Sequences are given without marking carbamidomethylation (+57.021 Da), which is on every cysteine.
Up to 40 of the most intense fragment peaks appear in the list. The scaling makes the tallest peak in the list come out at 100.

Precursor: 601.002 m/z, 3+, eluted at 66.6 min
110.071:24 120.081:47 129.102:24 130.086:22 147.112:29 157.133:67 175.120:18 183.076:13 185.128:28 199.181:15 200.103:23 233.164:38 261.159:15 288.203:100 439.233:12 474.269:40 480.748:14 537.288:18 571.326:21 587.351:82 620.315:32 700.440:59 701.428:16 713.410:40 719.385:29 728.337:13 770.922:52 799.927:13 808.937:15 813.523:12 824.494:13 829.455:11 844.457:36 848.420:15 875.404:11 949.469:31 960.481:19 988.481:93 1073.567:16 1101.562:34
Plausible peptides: {"IFDVRN[Deamidated]GGQILIADLR": "fairly high", "IFDVRNGGQ[Deamidated]ILIADLR": "very low"}
Same sequence; the site is what is uncertain.
Modified residues: deamidation on N6; Molecular formula: C80H133N23O24; Theoretical neutral mass: 1799.9894 Da; Intensity explained: 64%; Cleavages seen: 9 of 15; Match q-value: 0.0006; Observed mass: 1799.984 Da
Peak assignments (best match):
immonium F 120.08
internal IA-CO 157.13
y1 175.12
internal IA 185.13
a2 233.16
b2 261.16
y2 288.20
y4 474.27
y5 587.35
y6 700.44
y13++ 713.41
y14++ 770.92
y7 813.52
y15++ 844.46
b9 988.48
a10 1073.57
b10 1101.56

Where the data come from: The study's record names Homo sapiens and Mus musculus. Sample conditions: strain: C57BL/6; material: cerebellum; genotype: wild type; extract: whole tissue lysate (8 M urea); method: Orbitrap Exploris 480. Protein digestion was performed with trypsin. Frag. method: HCD.